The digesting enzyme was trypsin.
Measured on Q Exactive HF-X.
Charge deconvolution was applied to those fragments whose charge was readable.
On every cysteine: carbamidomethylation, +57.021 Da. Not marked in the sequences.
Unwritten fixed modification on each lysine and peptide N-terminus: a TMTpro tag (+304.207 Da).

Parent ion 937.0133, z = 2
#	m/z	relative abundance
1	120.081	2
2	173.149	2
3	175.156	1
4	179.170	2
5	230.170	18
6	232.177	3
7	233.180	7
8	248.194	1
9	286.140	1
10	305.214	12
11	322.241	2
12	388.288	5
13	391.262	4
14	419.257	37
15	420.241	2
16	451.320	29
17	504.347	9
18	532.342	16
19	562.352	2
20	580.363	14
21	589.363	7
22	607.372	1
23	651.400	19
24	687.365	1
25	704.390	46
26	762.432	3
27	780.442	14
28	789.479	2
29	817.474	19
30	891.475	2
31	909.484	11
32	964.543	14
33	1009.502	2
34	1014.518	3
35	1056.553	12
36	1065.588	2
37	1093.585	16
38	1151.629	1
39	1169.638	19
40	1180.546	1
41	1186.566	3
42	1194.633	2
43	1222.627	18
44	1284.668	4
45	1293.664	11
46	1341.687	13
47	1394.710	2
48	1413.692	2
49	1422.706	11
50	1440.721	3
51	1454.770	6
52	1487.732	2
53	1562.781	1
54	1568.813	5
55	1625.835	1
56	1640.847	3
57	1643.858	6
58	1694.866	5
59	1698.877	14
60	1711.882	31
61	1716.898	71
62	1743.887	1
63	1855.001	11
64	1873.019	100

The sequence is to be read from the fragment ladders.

At charge 2+, a precursor m/z of 937.0133 gives a neutral mass of 1872.012 Da.

y series, read from the C-terminus, beginning at water plus a proton (19.018):
y1 451.320: +432.302 = K(+304.21)
y2 580.363: +129.043 = E
y3 651.400: +71.037 = A
y4 780.442: +129.042 = E
y5 909.484: +129.042 = E
y6 1056.553: +147.069 = F
y7 1169.638: +113.085 = L/I
y8 1284.668: +115.030 = D
y9 1341.687: +57.019 = G
y10 1454.770: +113.083 = L/I
Between the last y ion and the whole peptide (MH+): 418.25 = N with the terminal +304.21

b fragments, read from the N-terminus, starting with one proton (1.007):
b1 419.257: +418.250 = N with the terminal +304.21
b2 532.342: +113.085 = L/I
b3 589.363: +57.021 = G
b4 704.390: +115.027 = D
b5 817.474: +113.084 = L/I
b6 964.543: +147.069 = F
b7 1093.585: +129.042 = E
b8 1222.627: +129.042 = E
b9 1293.664: +71.037 = A
b10 1422.706: +129.042 = E
Mass difference, last b ion to MH+ minus H2O: 432.30 = K(+304.21)

Assigned peptide NIGDLFEEAEK, theoretical mass 1872.013 Da. These steps cannot tell L from I.

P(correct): 99%
What each peak is: 120.081 [imm F]; 286.140 [internal IGD]; 305.214 [cleaved tag]; 391.262 [a1]; 419.257 [b1]; 451.320 [y1]; 504.347 [a2]; 532.342 [b2]; 562.352 [y2-H2O]; 580.363 [y2]; 589.363 [b3]; 651.400 [y3]; 687.365 [b4-NH3]; 704.390 [b4]; 762.432 [y4-H2O]; 780.442 [y4]; 789.479 [a5]; 817.474 [b5]; 891.475 [y5-H2O]; 909.484 [y5]; 964.543 [b6]; 1056.553 [y6]; 1065.588 [a7]; 1093.585 [b7]; 1151.629 [y7-H2O]; 1169.638 [y7]; 1194.633 [a8]; 1222.627 [b8]; 1284.668 [y8]; 1293.664 [b9]; 1341.687 [y9]; 1394.710 [a10]; 1422.706 [b10]; 1454.770 [y10]; 1873.019 [p]